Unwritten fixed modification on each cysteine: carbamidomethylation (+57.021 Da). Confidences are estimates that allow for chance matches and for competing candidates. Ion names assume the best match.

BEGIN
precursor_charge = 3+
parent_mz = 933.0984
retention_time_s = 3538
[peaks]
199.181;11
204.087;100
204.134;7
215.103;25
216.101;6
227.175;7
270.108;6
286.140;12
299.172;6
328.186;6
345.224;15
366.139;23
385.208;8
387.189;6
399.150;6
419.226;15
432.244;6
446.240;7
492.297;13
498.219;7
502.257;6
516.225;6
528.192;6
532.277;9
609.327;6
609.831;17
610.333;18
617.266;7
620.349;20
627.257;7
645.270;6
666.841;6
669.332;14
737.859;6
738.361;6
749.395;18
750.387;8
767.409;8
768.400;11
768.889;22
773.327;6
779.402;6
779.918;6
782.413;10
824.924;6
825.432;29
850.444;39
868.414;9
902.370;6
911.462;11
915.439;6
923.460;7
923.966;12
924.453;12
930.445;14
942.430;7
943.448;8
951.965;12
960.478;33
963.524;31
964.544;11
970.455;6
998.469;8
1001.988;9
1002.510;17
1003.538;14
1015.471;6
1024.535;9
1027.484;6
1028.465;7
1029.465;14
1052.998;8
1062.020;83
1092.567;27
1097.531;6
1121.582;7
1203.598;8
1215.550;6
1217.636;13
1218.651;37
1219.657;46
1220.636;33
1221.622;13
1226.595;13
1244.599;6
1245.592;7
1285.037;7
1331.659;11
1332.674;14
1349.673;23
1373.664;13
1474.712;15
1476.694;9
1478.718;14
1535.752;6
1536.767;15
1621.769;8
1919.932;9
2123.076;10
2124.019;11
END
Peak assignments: {"532.28": "y4", "669.33": "y5", "782.41": "y6", "911.46": "y7", "1024.54": "y8", "1226.60": "y10", "1373.66": "y11", "1474.71": "y12", "737.86": "y12 2+", "1621.77": "y13", "868.41": "y14 2+", "299.17": "b3", "446.24": "b4", "204.09": "HexNAc oxonium", "366.14": "HexHexNAc oxonium", "528.19": "Hex2HexNAc oxonium", "960.48": "Y0 2+", "1062.02": "Y1 2+", "1244.60": "Y3 2+", "1919.93": "Y0", "738.36": "y12 2+ 13C"}
Call: AINFTFSDIEIHDIER carrying about 876 Da of N-glycan of unsettled composition, taking the precursor as the M+1 isotope peak (0.90)
Observed mass: 2796.273 Da

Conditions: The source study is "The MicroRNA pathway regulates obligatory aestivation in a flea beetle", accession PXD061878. The sample was sourced from Psylliodes chrysocephalus. Conditions of this sample: material: whole body, adult females (pool of 4). Protein digestion was performed with trypsin. MS2 spectra: HCD, acquired on Q Exactive.